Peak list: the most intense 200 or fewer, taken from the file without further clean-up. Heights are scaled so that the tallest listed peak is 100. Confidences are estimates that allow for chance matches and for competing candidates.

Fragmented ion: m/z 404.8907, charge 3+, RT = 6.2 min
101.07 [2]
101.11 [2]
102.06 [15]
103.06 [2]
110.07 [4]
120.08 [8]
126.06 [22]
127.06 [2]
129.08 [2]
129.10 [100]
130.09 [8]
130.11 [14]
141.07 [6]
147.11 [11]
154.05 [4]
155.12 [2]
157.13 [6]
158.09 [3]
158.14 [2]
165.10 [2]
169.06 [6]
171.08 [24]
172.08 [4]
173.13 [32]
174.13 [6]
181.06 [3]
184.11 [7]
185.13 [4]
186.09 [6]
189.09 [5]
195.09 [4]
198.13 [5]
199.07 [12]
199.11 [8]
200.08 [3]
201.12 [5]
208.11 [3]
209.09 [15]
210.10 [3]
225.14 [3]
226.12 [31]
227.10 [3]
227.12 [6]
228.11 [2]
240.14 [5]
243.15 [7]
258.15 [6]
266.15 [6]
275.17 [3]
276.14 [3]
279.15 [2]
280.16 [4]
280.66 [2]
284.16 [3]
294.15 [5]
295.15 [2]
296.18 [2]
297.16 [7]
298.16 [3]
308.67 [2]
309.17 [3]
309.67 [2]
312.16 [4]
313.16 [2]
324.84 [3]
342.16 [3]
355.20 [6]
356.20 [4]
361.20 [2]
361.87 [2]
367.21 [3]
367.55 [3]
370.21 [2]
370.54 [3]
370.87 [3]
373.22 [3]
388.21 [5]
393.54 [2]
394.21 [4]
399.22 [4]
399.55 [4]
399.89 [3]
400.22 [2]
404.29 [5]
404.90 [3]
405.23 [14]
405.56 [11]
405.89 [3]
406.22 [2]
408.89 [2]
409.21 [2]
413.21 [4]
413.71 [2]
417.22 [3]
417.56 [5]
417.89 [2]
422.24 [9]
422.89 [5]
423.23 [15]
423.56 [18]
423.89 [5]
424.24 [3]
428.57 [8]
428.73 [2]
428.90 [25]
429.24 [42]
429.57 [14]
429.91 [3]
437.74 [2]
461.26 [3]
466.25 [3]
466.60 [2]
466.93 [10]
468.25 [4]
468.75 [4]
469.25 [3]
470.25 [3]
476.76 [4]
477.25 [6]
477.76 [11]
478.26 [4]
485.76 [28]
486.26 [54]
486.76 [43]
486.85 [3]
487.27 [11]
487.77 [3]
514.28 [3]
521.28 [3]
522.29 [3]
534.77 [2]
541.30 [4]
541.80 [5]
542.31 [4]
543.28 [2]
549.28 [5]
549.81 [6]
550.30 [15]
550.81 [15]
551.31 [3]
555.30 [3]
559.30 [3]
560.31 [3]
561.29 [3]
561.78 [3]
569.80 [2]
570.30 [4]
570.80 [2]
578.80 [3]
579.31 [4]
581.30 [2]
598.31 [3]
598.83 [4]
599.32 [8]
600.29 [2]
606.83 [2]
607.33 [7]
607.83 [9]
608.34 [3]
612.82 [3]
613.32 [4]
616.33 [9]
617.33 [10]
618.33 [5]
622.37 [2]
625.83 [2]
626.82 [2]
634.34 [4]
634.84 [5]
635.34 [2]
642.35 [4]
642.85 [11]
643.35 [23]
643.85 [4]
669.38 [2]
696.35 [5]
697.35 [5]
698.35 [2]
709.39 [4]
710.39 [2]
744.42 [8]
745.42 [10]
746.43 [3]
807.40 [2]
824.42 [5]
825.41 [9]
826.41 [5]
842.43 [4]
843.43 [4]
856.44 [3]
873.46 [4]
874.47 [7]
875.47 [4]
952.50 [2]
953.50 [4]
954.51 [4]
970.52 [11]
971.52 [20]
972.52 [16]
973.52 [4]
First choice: NKPEKGHFQK
Estimated probability: 0.99
PTMs: none | Calculated mass: 1211.6411 Da | Mass error: +7.5 ppm | Matched intensity: 27% | Cleavages seen: 9 of 9 | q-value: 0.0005 | Cleavage: one end was not made by the enzyme
Peak labels: y1 147.11 | y2 275.17 | y3 422.24 | y4 559.30 | y4 2+ 280.16 | y5 616.33 | y5 2+ 308.67 | y6 744.42 | y7 873.46 | y8 970.52 | y8 2+ 485.76 | y9 2+ 549.81 | b2 243.15 | b4 469.25 | y1-H2O 129.10 | y1-NH3 130.09 | y2-NH3 258.15 | y7-NH3 856.44 | y8-H2O 952.50 | y8-NH3 953.50 | y8-H2O 2+ 476.76 | y8-NH3 2+ 477.25 | y9-NH3 2+ 541.30 | b2-H2O 225.14 | b2-NH3 226.12 | precursor-NH3 3+ 399.22 | immonium Q 101.07 | immonium K 101.11 | immonium E 102.06 | immonium H 110.07 | immonium F 120.08 | immonium E iso1 103.06 | y1-H2O iso1 130.11 | b2-NH3 iso1 227.12 | y4 2+ iso1 280.66 | precursor-NH3 3+ iso1 399.55 | precursor-NH3 3+ iso2 399.89 | precursor-NH3 3+ iso3 400.22 | y9-NH3 2+ iso1 541.80 | y9-NH3 2+ iso2 542.31 | y8-NH3 iso1 954.51

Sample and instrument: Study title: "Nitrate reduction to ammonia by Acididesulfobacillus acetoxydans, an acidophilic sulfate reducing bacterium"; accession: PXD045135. The specimen is from Acididesulfobacillus acetoxydans. The sample: strain: DSM 29876; material: cells; medium: anoxic basal medium with glycerol and yeast extract; time: mid-exponential phase; treatment: sulfate as electron acceptor (20 mM sulfate). The proteins had been digested by trypsin. MS2 spectra: HCD, acquired on Orbitrap Exploris 480.